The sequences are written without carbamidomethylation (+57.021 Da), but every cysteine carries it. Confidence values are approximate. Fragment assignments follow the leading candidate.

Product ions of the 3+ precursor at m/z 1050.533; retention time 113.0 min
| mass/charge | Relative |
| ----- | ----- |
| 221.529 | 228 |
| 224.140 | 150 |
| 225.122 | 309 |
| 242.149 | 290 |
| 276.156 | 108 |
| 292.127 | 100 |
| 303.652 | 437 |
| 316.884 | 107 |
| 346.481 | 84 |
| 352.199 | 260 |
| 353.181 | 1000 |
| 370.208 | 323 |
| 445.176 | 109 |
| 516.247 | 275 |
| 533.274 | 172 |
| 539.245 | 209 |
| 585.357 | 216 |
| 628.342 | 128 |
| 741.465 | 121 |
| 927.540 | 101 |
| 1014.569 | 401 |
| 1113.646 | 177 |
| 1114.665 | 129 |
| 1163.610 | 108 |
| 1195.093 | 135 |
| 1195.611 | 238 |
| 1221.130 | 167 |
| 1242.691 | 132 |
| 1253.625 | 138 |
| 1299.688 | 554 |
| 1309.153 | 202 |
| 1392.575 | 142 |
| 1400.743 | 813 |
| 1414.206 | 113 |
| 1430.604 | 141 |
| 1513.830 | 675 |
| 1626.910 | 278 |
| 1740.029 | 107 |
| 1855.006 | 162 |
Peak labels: 353.18 [b3-NH3], 1400.74 [y12], 1513.83 [y13], 1299.69 [y11], 1014.57 [y8], 370.21 [b3], 225.12 [b2-NH3], 242.15 [b2], 1626.91 [y14], 516.25 [b4-NH3], 352.20 [b3-H2O], 585.36 [y5], 1309.15 [y23^2], 1113.65 [y9], 533.27 [b4], 1855.01 [y16], 224.14 [b2-H2O], 1392.58 [b12-H2O], 1195.09 [y21^2], 1242.69 [y10], 628.34 [b5-H2O], 741.47 [y6], 276.16 [y2], 1740.03 [y15], 927.54 [y7], 292.13 [int(QY)]
Match: QIQYLDSM[+15.9949]NGEDLLLTGEVSWRPLVEK
Posterior probability: 99%
Mods: oxidation on M8
Elemental formula: C139H221N35O46S
Calculated mass: 3148.5751 Da
Bonds covered: 17 of 26
Protein match: Ubiquinol-cytochrome c reductase complex assembly factor 1 (UQCC1, Q9NVA1)
Position in protein: 255-281
Stretches of unproven order: Q1-I2, L5-D6, S7-E11, P23-V25, E26-K27

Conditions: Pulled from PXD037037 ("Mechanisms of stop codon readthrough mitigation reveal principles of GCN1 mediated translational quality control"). Species in the dataset: Caenorhabditis elegans and Homo sapiens. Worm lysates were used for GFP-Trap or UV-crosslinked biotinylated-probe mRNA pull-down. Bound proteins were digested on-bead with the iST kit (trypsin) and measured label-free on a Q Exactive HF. For digestion, trypsin was used. Setup: Q Exactive HF, HCD.